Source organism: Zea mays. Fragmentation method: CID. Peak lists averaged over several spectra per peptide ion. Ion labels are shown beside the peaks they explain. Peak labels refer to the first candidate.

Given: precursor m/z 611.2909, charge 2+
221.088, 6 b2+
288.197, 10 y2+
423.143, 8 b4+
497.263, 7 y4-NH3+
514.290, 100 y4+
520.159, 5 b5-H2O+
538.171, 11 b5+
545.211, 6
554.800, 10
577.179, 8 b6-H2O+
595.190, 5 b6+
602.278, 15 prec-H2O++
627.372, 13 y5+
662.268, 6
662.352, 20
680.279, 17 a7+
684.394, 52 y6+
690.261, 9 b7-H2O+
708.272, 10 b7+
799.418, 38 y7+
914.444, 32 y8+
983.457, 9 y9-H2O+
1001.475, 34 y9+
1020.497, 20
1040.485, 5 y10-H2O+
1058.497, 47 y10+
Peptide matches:
* YGSDDGLPELR: firm, 99%
Mods: none; Stretches of unproven order: P8-E9, L10-R11